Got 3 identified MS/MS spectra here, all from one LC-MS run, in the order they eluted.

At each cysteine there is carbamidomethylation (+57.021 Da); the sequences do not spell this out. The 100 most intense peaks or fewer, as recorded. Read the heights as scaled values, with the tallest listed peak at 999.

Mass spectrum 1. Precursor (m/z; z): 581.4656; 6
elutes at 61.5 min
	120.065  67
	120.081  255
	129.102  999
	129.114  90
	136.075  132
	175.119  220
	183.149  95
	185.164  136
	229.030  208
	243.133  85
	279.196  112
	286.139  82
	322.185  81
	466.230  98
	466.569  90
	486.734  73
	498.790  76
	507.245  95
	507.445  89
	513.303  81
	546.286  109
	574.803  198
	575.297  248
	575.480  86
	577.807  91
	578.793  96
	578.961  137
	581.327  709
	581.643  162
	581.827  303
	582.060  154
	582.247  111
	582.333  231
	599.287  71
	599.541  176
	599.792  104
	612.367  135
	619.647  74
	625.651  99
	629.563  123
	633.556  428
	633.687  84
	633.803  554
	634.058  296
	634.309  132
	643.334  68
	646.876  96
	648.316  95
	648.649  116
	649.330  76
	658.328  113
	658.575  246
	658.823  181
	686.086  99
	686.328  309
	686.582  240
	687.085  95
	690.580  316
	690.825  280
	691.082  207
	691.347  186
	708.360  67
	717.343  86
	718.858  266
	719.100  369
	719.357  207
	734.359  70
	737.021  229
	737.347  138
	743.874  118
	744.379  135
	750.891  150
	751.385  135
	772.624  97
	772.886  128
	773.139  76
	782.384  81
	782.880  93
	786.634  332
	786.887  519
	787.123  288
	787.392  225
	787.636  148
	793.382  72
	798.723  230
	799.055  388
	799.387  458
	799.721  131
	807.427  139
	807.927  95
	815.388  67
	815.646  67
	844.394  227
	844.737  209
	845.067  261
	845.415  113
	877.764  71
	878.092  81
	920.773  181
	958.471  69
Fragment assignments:
| m/z | ion |
|---|---|
| 175.119 | y1 |
| 744.379 | y5 |
| 546.286 | y8²⁺ |
| 574.803 | y9²⁺ |
| 643.334 | y10²⁺ |
| 648.316 | y15³⁺ |
| 737.021 | y17³⁺ |
| 798.723 | y19³⁺ |
| 844.394 | y20³⁺ |
| 513.303 | b5 |
| 612.367 | b6 |
| 286.139 | y4-NH3²⁺ |
| 120.081 | immonium F |
| 129.114 | immonium R |
| 648.649 | y15³⁺ 13C |
| 799.055 | y19³⁺ 13C |
| 799.387 | y19³⁺ 13C2 |
| 799.721 | y19³⁺ 13C3 |
Rank 1: KVLGDVIEVHGKHEERQDEHGFISREFHR
Estimated confidence: fairly high, 90%
From protein: Alpha-crystallin B chain (CRYAB, P02511); Neutral mass: 3482.750 Da

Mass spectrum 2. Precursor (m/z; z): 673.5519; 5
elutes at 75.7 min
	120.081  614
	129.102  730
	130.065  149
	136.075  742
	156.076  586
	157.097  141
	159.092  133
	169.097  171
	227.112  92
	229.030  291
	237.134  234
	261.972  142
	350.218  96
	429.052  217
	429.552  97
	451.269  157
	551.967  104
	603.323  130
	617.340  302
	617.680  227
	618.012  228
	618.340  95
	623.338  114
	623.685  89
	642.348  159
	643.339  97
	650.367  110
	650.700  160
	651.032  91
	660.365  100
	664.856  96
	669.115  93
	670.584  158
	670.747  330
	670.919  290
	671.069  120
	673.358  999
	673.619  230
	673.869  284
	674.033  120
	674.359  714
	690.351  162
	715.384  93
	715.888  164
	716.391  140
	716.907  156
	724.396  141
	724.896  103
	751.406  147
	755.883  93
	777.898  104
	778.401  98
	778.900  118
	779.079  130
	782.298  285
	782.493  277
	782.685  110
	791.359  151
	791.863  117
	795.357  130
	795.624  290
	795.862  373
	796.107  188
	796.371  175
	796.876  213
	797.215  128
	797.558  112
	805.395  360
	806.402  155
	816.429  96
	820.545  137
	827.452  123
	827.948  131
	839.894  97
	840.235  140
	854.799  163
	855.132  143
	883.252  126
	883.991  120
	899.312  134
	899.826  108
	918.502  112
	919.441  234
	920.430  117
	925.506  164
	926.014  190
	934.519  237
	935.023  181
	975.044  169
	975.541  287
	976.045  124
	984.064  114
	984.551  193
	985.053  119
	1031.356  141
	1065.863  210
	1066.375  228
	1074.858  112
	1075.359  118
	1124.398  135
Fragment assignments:
| m/z | ion |
|---|---|
| 603.323 | y5 |
| 690.351 | y6 |
| 919.441 | y8 |
| 642.348 | b6 |
| 805.395 | b7 |
| 918.502 | b8 |
| 827.452 | b16²⁺ |
| 551.967 | b16³⁺ |
| 883.991 | b17²⁺ |
| 934.519 | b18²⁺ |
| 623.338 | b18³⁺ |
| 984.064 | b19²⁺ |
| 925.506 | b18-H2O²⁺ |
| 975.044 | b19-H2O²⁺ |
| 975.541 | b19-NH3²⁺ |
| 120.081 | immonium F |
| 136.075 | immonium Y |
| 806.402 | b7 13C |
| 827.948 | b16²⁺ 13C |
| 926.014 | b18-H2O²⁺ 13C |
| 935.023 | b18²⁺ 13C |
| 976.045 | b19-NH3²⁺ 13C |
Rank 1: KEIAEAYLGGKVHSAVITVPAYFNDSQRQAT
Estimated confidence: fairly high, 90%
From protein: Heat shock-related 70 kDa protein 2 (HSPA2, P54652); Neutral mass: 3362.723 Da

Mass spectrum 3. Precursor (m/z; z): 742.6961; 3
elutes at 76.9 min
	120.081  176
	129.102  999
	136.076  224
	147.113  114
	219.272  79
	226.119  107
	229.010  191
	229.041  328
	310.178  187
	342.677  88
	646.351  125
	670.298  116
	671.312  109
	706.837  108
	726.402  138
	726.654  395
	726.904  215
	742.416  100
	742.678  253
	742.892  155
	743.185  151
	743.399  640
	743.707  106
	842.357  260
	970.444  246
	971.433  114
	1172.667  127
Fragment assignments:
| m/z | ion |
|---|---|
| 147.113 | y1 |
| 310.178 | y2 |
| 670.298 | y6 |
| 842.357 | y8 |
| 970.444 | y9 |
| 129.102 | y1-H2O |
| 226.119 | b2-NH3 |
| 120.081 | immonium F |
| 136.076 | immonium Y |
Rank 1: KNFATSLYSMIKGDTSGDYK
Estimated confidence: fairly high, 90%
From protein: Annexin A5 (ANXA5, P08758); Neutral mass: 2225.066 Da

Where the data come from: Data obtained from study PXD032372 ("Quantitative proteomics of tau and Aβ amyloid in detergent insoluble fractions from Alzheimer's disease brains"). Species sampled: Homo sapiens. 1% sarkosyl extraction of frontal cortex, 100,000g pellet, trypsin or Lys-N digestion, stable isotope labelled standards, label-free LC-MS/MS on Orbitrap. Recorded for this sample: material: frontal cortex; clinical group: Alzheimer's disease. Protease for the digest: Lys-N. Acquisition: HCD on Orbitrap Eclipse.